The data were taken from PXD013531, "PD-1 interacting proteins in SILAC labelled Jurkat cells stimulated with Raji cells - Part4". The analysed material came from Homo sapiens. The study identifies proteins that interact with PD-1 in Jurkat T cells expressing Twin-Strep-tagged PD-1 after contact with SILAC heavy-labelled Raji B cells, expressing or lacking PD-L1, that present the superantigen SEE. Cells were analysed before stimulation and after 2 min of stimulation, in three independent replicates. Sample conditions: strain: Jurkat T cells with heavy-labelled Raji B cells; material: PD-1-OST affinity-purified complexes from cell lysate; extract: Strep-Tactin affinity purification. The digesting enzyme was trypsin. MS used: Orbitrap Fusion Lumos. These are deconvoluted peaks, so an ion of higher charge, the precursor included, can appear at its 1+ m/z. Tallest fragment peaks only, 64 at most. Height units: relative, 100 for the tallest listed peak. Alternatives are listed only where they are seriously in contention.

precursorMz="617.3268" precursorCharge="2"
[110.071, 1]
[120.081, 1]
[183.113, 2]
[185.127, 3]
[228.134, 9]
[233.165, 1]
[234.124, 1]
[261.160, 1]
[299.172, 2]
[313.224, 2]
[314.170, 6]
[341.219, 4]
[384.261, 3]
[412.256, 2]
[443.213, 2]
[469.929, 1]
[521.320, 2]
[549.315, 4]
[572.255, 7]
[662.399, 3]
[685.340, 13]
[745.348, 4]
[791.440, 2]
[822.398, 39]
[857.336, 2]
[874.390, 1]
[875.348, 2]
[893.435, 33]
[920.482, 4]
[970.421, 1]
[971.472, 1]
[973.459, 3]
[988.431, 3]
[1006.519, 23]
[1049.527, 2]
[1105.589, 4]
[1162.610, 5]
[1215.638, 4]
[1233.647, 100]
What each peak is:
ion	m/z
imm. H	110.07
y1+	185.13
b3+	228.13
a4+	313.22
y2+	314.17
b4+	341.22
a5+	384.26
b5+	412.26
y3+	443.21
a6+	521.32
b6+	549.32
y4+	572.26
b7+	662.40
y5+	685.34
b8+	791.44
y6+	822.40
y7+	893.44
b9+	920.48
y8+	1006.52
b10+	1049.53
y9+	1105.59
y10+	1162.61
prec+	1233.65
Candidate: AGVLAHLEEER[Label:13C(6)15N(4)] (very high)
Mods: a heavy SILAC label on R11
Calculated monoisotopic mass: 1232.6389 Da
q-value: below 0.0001
Neutral mass: 1232.639 Da
Residues the ladder does not order: none